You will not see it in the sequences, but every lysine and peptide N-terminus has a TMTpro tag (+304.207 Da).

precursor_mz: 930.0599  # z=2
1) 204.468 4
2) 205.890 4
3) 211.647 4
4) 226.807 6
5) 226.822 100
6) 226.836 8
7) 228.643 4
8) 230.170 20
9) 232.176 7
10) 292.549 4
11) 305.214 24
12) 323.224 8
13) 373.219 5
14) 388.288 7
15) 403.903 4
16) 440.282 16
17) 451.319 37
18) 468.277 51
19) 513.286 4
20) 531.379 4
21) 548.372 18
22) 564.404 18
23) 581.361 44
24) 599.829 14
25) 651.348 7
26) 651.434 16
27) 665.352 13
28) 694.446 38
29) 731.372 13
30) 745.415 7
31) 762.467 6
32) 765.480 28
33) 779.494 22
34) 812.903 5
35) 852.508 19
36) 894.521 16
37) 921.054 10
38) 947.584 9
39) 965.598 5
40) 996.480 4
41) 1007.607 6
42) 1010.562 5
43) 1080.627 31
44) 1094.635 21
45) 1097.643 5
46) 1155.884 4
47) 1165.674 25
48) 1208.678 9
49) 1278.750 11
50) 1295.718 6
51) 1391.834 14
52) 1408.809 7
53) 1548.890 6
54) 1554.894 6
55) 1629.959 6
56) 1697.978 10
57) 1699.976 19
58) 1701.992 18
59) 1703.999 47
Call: YLLASLDQSLK
Chance of being right: 75%
Other contenders: YLIASLDQSLK (25%)
The sequence fits with Ile and with Leu.
Neutral mass: 1858.105 Da
Ion assignments for the first candidate: [(468.277, "b1"), (581.361, "b2"), (694.446, "b3"), (451.319, "y1"), (1080.627, "b7"), (765.480, "b4"), (1165.674, "y8"), (305.214, "whole tag"), (779.494, "y4"), (1094.635, "y7"), (852.508, "b5"), (564.404, "y2"), (440.282, "a1"), (651.434, "y3"), (894.521, "y5"), (1391.834, "y10"), (1278.750, "y9"), (921.054, "parent-H2O++"), (1208.678, "b8"), (947.584, "b6-H2O"), (1408.809, "b10"), (762.467, "y4-NH3"), (1007.607, "y6"), (1295.718, "b9"), (965.598, "b6")]

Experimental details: Digestion was done with trypsin. Tandem mass spectra were obtained on Orbitrap Fusion Lumos.